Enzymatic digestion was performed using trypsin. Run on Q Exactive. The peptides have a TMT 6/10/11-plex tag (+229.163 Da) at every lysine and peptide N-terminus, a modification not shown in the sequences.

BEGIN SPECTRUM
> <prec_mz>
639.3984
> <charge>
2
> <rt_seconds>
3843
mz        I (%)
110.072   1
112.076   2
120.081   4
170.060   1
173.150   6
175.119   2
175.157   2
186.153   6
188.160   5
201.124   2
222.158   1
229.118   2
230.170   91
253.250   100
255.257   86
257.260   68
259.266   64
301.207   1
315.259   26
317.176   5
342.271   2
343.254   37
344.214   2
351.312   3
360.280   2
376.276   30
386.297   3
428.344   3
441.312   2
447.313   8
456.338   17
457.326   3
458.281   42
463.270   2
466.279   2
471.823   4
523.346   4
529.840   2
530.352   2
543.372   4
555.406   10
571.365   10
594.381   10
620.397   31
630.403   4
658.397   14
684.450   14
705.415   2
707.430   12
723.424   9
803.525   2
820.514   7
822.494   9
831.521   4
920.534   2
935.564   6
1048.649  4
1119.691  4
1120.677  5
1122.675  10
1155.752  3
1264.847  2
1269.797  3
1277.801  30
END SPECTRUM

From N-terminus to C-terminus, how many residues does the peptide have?
7 residues.

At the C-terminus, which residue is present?
The residue is lysine (K).

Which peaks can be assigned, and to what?
immonium F (120.081) | tag ion (230.170) | a1 (315.259) | b1 (343.254) | y1 (376.276) | b2 (458.281) | y2 (523.346) | a3 (543.372) | b3 (571.365) | y3 (620.397) | a4 (630.403) | b4 (658.397) | y4 (707.430) | y5 (820.514)

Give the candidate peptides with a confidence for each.
IDLSPFK [0.99]
Further peaks fit a co-eluting peptide: LIVEFAK, 2+, precursor 639.42. Ions: y2 (447.313) | b2 (456.338) | b3 (555.406) | y3 (594.381) | b4 (684.450) | y4 (723.424) | y5 (822.494) | b5 (831.521)